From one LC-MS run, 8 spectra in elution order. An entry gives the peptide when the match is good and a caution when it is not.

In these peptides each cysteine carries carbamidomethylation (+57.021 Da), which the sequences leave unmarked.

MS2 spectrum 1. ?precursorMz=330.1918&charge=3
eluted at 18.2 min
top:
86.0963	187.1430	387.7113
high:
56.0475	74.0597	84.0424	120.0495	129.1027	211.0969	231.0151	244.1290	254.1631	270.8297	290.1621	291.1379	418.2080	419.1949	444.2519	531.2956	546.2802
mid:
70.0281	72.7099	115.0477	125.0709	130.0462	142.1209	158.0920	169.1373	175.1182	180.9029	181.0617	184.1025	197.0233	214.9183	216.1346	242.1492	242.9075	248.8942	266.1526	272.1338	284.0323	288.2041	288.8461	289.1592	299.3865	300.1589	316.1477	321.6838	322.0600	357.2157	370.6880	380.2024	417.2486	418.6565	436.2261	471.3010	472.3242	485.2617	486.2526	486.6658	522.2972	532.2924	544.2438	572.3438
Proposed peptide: TLDKLENR (favoured)
Neutral mass: 987.554 Da
Peak labels:
m/z 175.12: y1
m/z 289.16: y2
m/z 418.21: y3
m/z 531.30: y4
m/z 266.15: y4++
m/z 387.71: y6++
m/z 444.25: y7++
m/z 158.09: y1-NH3
m/z 272.13: y2-NH3
m/z 321.68: y5-NH3++
m/z 74.06: a1
m/z 187.14: a2
m/z 216.13: int(DK-CO)
m/z 244.13: int(DK)
m/z 357.22: int(LDK)
m/z 86.10: imm(L/I)

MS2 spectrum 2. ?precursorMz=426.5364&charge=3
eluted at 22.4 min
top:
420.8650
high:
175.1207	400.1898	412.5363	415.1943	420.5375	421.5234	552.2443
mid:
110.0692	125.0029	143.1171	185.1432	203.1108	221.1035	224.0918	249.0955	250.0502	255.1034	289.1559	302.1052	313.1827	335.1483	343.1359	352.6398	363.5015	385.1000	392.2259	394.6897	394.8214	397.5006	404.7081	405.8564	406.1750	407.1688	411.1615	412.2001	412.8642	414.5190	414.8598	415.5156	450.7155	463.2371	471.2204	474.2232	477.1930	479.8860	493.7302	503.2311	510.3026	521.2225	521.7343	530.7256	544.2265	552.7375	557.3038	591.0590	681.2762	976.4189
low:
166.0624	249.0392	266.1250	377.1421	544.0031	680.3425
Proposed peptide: unknown
Neutral mass: 1276.587 Da

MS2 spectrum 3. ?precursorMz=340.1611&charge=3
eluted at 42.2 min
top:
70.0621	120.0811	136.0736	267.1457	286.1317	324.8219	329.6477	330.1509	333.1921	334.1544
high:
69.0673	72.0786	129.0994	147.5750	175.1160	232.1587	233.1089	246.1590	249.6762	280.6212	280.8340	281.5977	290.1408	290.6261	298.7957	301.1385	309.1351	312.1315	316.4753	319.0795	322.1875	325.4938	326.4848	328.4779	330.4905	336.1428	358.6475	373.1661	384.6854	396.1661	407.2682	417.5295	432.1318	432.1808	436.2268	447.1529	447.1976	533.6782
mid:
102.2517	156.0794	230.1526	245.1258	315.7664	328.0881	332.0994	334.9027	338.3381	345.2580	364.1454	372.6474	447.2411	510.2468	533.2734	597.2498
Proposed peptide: none found
Neutral mass: 1017.461 Da

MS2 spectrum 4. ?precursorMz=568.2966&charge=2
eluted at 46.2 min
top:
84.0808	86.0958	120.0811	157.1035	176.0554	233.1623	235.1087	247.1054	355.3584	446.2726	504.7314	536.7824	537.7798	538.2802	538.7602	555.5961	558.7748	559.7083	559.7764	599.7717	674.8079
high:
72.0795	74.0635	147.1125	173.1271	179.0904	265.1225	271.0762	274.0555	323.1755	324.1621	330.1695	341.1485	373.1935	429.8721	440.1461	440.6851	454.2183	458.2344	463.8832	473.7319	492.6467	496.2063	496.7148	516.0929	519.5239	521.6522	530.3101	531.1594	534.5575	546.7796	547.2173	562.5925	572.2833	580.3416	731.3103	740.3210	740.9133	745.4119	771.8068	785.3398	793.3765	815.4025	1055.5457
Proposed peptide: unidentified
Neutral mass: 1134.579 Da

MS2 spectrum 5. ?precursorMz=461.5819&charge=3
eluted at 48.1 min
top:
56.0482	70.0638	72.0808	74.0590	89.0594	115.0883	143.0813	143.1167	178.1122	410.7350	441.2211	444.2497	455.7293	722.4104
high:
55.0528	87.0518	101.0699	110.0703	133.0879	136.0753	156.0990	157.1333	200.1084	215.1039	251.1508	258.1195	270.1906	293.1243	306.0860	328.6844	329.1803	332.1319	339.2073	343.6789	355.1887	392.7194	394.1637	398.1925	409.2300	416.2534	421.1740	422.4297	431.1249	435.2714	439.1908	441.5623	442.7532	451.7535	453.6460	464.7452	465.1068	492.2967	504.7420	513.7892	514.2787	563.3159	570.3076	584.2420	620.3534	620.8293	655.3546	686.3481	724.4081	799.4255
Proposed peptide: RVEALSGDVPSPR (outside chance); or AGGDGTLPVTIPGVE (outside chance)
Neutral mass: 1381.724 Da
Peak labels (first sequence):
m/z 328.68: b6++
m/z 355.19: y7-H2O++
m/z 455.73: b9-NH3++
m/z 70.06: imm(P)
m/z 72.08: imm(V)

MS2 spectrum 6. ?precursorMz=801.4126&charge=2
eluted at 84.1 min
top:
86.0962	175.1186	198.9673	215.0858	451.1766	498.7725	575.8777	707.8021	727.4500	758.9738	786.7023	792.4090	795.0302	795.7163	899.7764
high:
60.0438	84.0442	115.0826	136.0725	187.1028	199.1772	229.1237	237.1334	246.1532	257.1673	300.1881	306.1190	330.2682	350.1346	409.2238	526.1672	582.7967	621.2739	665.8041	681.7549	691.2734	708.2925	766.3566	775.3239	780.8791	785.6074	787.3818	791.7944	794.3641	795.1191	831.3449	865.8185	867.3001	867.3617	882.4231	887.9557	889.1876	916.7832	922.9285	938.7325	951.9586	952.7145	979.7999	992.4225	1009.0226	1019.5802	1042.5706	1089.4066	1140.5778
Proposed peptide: no peptide assigned
Neutral mass: 1600.811 Da

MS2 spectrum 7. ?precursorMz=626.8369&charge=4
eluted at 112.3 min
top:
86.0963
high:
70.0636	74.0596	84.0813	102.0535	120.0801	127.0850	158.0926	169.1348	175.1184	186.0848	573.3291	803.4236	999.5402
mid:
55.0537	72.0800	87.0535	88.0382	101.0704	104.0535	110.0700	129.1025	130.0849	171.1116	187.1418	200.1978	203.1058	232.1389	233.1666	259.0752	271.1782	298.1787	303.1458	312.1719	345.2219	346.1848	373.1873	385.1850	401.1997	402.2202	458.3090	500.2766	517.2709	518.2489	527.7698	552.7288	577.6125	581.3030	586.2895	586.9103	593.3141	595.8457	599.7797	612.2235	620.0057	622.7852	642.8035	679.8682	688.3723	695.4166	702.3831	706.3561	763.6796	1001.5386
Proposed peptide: none found
Neutral mass: 2503.318 Da

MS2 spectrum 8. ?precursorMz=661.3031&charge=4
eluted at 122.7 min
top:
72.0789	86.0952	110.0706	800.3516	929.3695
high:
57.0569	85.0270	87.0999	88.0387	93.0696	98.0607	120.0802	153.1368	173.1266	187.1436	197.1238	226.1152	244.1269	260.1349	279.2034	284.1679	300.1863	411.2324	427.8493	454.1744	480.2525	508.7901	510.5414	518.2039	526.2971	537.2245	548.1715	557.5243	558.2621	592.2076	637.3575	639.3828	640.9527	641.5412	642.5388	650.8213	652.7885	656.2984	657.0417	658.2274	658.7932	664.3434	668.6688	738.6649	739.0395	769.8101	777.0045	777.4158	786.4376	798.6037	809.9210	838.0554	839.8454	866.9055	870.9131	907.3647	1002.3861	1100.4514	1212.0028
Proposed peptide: no peptide assigned
Neutral mass: 2641.183 Da

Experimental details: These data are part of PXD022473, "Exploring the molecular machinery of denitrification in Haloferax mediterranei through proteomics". Origin (species): Haloferax mediterranei ATCC 33500. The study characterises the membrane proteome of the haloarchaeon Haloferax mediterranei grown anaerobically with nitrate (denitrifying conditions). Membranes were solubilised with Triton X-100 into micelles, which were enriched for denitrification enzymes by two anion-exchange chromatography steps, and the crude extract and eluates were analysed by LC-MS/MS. Recorded for this sample: strain: R-4 (ATCC 33500); material: membrane fraction (detergent micelles); genotype: wild type; treatment: anaerobic with 50 mM nitrate (denitrifying); time: 6 days anaerobic incubation; medium: 20% salt water with 0.5% yeast extract; extract: Triton X-100 solubilised membrane proteins; method: reversed-phase peptide LC, positive ESI QTOF, Auto MS/MS. The peptides come from proteins digested with trypsin. Fragmentation technique: CID.